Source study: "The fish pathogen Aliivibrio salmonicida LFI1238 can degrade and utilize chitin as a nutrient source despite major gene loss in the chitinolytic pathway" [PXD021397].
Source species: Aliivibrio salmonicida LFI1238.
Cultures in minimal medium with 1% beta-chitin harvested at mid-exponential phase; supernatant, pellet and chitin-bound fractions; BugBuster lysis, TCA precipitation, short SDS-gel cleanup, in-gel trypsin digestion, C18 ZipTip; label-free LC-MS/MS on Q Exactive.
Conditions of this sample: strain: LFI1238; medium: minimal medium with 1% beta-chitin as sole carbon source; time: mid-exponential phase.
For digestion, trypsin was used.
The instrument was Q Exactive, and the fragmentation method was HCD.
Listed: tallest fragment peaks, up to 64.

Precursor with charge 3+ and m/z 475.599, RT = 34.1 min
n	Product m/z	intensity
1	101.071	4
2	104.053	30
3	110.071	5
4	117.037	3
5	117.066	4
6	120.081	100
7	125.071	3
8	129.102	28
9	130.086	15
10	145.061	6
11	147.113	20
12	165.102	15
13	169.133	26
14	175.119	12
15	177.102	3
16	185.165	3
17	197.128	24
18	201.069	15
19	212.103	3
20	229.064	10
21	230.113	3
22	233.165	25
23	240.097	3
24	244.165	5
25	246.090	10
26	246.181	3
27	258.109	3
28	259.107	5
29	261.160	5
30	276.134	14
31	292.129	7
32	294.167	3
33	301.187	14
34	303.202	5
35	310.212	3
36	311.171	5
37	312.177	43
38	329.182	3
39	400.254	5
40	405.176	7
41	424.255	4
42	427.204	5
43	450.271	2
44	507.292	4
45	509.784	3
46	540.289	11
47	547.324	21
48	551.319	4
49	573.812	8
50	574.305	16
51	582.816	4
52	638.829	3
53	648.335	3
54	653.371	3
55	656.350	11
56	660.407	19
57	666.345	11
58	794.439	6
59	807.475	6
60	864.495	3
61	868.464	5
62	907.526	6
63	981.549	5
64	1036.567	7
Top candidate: IFQELKDTFGVK 0.99
Modified residues: none
Formula: C67H105N15O19
Monoisotopic mass: 1423.7711 Da
Explained intensity: 44%
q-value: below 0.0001
Protein match: 2-dehydro-3-deoxyphosphooctonate aldolase (kdsA, B6EHH9)
Residues: 81-92
Observed mass: 1423.775 Da
Order not fixed by the main ion series: none
Matched peaks: 101.071: imm(Q), 120.081: imm(F), 129.102: y1-18, 130.086: y1-17, 147.113: y1, 233.165: a2, 246.181: y2, 261.160: b2, 303.202: y3, 405.176: int FQE, 450.271: y4, 509.784: y9-18^2, 551.319: y5, 573.812: y10-18^2, 574.305: y10-17^2, 582.816: y10^2, 648.335: y6-18, 656.350: y11^2, 666.345: y6, 794.439: y7, 907.526: y8, 1036.567: y9
Likely co-fragmented peptide: SGFIFVGPK/2 at m/z 476.27, with 145.061: b2, 244.165: y2, 292.129: b3, 301.187: y3, 400.254: y4, 547.324: y5, 660.407: y6, 807.475: y7, 864.495: y8